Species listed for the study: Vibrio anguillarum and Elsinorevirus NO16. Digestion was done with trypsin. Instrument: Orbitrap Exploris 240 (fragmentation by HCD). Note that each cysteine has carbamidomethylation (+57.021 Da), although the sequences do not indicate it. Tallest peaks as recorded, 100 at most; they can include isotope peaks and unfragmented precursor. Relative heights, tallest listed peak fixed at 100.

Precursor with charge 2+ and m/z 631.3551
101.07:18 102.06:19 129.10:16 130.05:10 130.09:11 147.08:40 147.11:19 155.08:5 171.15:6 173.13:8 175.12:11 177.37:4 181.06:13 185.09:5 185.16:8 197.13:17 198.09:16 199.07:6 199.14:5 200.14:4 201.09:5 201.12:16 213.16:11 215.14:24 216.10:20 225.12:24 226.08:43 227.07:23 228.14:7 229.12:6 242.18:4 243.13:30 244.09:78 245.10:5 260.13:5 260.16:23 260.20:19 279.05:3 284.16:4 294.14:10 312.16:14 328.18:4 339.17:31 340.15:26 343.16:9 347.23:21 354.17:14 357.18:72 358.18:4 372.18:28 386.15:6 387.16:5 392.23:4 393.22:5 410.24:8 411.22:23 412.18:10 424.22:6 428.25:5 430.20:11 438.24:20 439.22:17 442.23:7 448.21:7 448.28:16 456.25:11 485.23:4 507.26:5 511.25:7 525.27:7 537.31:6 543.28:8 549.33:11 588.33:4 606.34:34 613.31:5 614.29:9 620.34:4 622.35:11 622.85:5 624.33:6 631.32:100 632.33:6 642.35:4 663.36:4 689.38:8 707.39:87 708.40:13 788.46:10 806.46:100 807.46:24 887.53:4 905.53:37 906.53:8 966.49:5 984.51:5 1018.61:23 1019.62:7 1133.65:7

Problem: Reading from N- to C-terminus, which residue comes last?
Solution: The residue is lysine (K).

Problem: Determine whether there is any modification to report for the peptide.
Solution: No.

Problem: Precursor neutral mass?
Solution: The expression (m/z − 1.00728) × 2 evaluates to 1260.696 Da.

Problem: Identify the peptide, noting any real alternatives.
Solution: QDLVVTGTTSIK [99%]

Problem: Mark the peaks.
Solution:
101.07,a1
129.10,y1-H2O
130.09,y1-NH3
147.11,y1
171.15,internal VV-CO
173.13,internal VT-CO
185.16,internal LV-CO
199.14,internal VV
201.12,internal VT
213.16,internal LV
216.10,a2
226.08,b2-H2O
227.07,b2-NH3
229.12,internal DL
244.09,b2
245.10,b2 isotope
260.20,y2
328.18,internal DLV
339.17,b3-H2O
340.15,b3-NH3
347.23,y3
357.18,b3
358.18,b3 isotope
428.25,a4
438.24,b4-H2O
439.22,b4-NH3
448.28,y4
456.25,b4
537.31,b5-H2O
549.33,y5
588.33,y6-H2O
606.34,y6
622.35,precursor-H2O^2+
622.85,precursor-H2O^2+ isotope
689.38,y7-H2O
707.39,y7
708.40,y7 isotope
788.46,y8-H2O
806.46,y8
807.46,y8 isotope
905.53,y9
906.53,y9 isotope
1018.61,y10
1019.62,y10 isotope
1133.65,y11

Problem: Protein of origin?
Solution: DUF5666 domain-containing protein (EAY07_15830, A0AAW4AR97, Vibrio anguillarum), residues 86 to 97 (other genes whose proteins hold it: 1).

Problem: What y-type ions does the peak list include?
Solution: y1, y2, y3, y4, y5, y6, y7, y8, y9, y10 and y11.

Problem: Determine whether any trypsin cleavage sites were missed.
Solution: None present.

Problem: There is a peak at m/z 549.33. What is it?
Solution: The m/z 549.33 peak is y5, meaning the last 5 residues (TTSIK), charge 1+.